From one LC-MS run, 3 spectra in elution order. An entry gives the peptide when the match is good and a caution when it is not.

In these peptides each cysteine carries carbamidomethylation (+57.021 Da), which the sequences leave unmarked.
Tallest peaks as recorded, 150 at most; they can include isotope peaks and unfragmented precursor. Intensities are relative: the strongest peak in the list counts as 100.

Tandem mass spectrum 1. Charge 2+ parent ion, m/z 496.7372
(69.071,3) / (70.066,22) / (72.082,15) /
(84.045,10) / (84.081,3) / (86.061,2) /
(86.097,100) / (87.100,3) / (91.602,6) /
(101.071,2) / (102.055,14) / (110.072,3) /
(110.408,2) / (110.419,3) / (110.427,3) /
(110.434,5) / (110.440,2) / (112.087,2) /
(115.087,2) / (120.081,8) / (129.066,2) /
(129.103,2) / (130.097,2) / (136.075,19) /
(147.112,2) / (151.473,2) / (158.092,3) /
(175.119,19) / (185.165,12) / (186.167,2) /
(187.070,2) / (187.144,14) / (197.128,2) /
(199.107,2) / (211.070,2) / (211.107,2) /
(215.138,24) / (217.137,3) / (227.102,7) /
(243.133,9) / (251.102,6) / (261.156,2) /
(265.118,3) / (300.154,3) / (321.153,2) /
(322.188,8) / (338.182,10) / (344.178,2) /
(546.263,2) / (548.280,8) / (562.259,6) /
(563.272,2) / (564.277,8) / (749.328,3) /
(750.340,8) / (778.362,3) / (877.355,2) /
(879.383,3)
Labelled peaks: 175.119 y1+ +R, 322.188 y2+ +F, 564.277 y4+ +P(ox)E, 750.340 y6+ +GE, 879.383 y7+ +E, 243.133 b2+ +IE, 300.154 b3+ +G, 158.092 y1-NH3+, 546.263 y4-H2O+, 215.138 a2+, 187.070 internal EG, 70.066 Imm-P, 84.045 Imm-E-H2O, 86.097 Imm-L/I, 102.055 Imm-E, 112.087 Imm-R-NH3, 120.081 Imm-F, 87.100 Imm-L/I iso1
Rank 1: IEGEP(ox)EFR [65%]

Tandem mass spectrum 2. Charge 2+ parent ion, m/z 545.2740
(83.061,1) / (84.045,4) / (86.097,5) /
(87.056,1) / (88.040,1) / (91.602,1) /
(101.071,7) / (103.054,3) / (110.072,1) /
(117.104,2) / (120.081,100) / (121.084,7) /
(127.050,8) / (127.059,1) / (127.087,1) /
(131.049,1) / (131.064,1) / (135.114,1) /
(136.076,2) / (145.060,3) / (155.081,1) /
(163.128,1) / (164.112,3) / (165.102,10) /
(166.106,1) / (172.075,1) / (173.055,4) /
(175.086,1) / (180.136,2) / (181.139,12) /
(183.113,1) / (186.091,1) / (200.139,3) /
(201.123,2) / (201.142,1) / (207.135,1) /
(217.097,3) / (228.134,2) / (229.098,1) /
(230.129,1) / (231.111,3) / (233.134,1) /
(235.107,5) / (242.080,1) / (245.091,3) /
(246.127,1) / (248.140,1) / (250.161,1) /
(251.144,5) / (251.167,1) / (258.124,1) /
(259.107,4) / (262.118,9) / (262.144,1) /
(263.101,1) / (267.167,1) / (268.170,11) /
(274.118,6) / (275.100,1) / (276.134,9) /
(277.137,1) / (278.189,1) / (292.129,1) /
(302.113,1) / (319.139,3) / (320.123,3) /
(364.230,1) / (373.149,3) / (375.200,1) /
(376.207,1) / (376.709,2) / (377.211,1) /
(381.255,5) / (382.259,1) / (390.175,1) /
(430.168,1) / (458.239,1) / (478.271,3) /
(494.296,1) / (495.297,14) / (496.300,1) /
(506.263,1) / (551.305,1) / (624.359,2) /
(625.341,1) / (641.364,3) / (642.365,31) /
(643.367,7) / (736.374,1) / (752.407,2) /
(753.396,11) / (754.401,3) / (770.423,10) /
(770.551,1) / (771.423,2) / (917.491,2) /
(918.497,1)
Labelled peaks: 181.139 y1+ +R(+6), 268.170 y2+ +S, 381.255 y3+ +I, 495.297 y4+ +N, 642.365 y5+ +F, 770.423 y6+ +Q, 917.491 y7+ +F, 173.055 b2+ +GD, 320.123 b3+ +F, 163.128 y1-H2O+, 164.112 y1-NH3+, 250.161 y2-H2O+, 251.144 y2-NH3+, 364.230 y3-NH3+, 478.271 y4-NH3+, 624.359 y5-H2O+, 625.341 y5-NH3+, 752.407 y6-H2O+, 753.396 y6-NH3+, 376.709 y6-H2O++, 302.113 b3-H2O+, 430.168 b4-H2O+, 145.060 a2+, 292.129 a3+, 183.113 internal IS-H2O, 200.139 internal NI-CO, 201.123 internal IS, 228.134 internal NI, 235.107 internal DF-CO, 248.140 internal FQ-CO, 262.118 internal FN, 263.101 internal DF, 276.134 internal FQ, 375.200 internal FNI, 390.175 internal QFN, 84.045 Imm-Q-NH3, 86.097 Imm-L/I, 87.056 Imm-N, 88.040 Imm-D, 101.071 Imm-Q, 120.081 Imm-F, 121.084 Imm-F iso1, 201.142 internal NI-CO iso1, 277.137 internal FQ iso1, 377.211 y6-H2O++ iso1, 382.259 y3+ iso1, 496.300 y4+ iso1, 643.367 y5+ iso1, 754.401 y6-NH3+ iso1, 771.423 y6+ iso1, 918.497 y7+ iso1
Rank 1: GDFQFNISR(+6) [99%]
Mods: a heavy SILAC label on R9 | Precursor error: -1.1 ppm | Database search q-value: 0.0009 | Species: Escherichia coli

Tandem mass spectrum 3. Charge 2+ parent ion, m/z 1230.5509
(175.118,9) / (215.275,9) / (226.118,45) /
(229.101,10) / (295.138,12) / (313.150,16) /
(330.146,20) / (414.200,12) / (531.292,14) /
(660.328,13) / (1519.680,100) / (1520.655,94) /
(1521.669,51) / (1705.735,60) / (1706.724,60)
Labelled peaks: 175.118 y1+ +R, 531.292 y4+ +EIN, 660.328 y5+ +E, 1519.680 y11+, 1705.735 y13+ +GE, 229.101 b2+ +MP, 330.146 b3+ +T, 226.118 internal PQ, 295.138 internal PQS-H2O, 313.150 internal PQS, 414.200 internal TPQS, 1706.724 y13+ iso1
Rank 1: MPTPQSLGEPTECWWEEINR [90%]
Mods: only the fixed ones | Precursor error: -0.5 ppm | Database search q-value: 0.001 | Species: Homo sapiens

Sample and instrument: Organism of origin: Homo sapiens. The digestion used trypsin. The instrument used was LTQ Orbitrap Velos.